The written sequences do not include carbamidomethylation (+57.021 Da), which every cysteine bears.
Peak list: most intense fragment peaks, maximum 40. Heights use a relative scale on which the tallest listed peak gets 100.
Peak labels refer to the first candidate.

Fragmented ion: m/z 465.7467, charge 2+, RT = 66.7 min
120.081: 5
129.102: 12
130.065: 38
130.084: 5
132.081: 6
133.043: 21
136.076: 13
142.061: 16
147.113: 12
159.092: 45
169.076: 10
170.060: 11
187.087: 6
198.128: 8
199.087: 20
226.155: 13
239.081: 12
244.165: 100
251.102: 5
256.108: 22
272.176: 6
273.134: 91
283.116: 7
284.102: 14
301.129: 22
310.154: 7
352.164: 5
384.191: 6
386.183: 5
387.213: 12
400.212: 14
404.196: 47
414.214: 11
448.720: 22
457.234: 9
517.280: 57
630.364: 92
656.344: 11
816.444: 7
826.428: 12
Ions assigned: 147.113: y1+ +K; 244.165: y2+ +P; 404.196: y3+ +C; 517.280: y4+ +L; 630.364: y5+ +L; 816.444: y6+ +W; 301.129: b2+ +NW; 414.214: b3+ +L; 129.102: y1-H2O+; 130.084: y1-NH3+; 226.155: y2-H2O+; 386.183: y3-H2O+; 400.212: y6-NH3++; 283.116: b2-H2O+; 284.102: b2-NH3+; 273.134: a2+; 457.234: p-NH3++; 133.043: imm. C(cam); 159.092: imm. W
Top candidate: NWLLCPK, probability 99%
Modifications: only the fixed ones
Calculated monoisotopic mass: 929.4793 Da
Error: -0.5 ppm
Explained intensity: 70%
Measured neutral mass: 929.479 Da
Specificity: one end was not made by the enzyme

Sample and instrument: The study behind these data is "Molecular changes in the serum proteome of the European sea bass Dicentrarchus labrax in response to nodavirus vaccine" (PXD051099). The biological source of the sample is Dicentrarchus labrax. Conditions of this sample: material: blood serum. Peptides were generated by digestion with trypsin. Spectra from Orbitrap Exploris 480.